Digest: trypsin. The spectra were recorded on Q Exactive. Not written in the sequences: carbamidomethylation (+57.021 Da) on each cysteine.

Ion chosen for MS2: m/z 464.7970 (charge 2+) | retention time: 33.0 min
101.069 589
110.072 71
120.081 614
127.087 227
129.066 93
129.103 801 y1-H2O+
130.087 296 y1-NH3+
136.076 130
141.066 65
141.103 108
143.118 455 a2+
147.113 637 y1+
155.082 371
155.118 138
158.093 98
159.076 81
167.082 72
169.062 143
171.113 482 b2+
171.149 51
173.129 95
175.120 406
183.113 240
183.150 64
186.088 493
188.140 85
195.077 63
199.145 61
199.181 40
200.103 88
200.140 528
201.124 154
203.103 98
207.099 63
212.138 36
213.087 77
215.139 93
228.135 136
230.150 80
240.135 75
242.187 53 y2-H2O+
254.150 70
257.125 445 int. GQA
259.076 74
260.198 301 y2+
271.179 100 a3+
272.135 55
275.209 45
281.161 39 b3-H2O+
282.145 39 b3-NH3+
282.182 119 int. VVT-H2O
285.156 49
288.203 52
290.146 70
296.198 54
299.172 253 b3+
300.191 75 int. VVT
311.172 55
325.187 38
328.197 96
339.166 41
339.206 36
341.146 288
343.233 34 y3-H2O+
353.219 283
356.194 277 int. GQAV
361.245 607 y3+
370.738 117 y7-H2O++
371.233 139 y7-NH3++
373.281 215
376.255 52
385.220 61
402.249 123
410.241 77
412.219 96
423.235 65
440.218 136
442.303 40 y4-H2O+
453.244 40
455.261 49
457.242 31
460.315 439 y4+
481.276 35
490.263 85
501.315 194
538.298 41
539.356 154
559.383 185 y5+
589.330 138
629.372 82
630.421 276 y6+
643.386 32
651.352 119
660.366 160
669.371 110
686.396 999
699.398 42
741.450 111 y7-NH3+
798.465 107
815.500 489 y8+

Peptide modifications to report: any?
No modifications to list.

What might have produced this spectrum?
IGQAVVTIK, very high, 99%
Probably co-isolated: AGIGQVNIR [z=2] - b2+ 129.07, y1+ 175.12, y2+ 288.20, y3+ 402.25, y4+ 501.32, y5+ 629.37, y6+ 686.40